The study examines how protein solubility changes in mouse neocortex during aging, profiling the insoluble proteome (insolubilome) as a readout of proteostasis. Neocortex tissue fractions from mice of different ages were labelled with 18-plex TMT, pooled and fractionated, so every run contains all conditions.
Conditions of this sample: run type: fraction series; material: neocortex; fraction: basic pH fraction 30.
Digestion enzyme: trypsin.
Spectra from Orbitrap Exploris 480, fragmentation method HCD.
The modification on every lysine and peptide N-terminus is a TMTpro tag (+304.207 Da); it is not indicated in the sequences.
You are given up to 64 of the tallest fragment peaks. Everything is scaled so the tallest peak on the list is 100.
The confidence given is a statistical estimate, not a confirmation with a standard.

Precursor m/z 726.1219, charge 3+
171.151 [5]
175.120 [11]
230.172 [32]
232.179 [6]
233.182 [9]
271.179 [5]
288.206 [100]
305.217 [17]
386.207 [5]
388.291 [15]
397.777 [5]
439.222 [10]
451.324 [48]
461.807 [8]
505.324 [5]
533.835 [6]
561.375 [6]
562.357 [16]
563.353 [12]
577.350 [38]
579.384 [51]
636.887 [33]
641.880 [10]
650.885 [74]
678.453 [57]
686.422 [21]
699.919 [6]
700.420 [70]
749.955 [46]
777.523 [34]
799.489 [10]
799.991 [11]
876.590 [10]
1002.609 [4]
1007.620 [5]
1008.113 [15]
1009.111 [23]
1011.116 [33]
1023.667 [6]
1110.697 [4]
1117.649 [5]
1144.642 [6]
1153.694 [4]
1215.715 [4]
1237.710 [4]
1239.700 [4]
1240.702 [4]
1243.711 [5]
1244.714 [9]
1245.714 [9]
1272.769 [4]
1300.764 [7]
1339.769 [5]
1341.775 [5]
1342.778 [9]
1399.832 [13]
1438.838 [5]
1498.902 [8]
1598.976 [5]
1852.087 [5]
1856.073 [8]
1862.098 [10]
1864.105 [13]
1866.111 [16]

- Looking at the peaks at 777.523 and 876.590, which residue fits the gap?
  Subtraction gives 99.067, which matches the residue mass of valine (V) (99.068).

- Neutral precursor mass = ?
  2175.344 Da, which is the difference m/z − 1.00728 multiplied by 3.

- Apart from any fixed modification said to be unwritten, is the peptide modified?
  No modifications to list.

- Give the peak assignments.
  305.217 = cleaved tag; 397.777 = b(2)(2+); 451.324 = y(1); 461.807 = b(4)(2+); 505.324 = b(5)(2+); 533.835 = b(6)(2+); 561.375 = y(2)-18; 562.357 = y(2)-17; 577.350 = b(7)(2+); 579.384 = y(2); 641.880 = b(8)-18(2+); 650.885 = b(8)(2+); 678.453 = y(3); 700.420 = b(9)(2+); 749.955 = b(10)(2+); 777.523 = y(4); 799.489 = b(11)(2+); 799.991 = b(11)(2+) 13C; 876.590 = y(5); 1023.667 = y(6); 1110.697 = y(7); 1153.694 = b(7); 1272.769 = a(8); 1300.764 = b(8); 1399.832 = b(9); 1498.902 = b(10)

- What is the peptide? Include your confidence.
  GKGASGSFVVVQK (confidence 99%)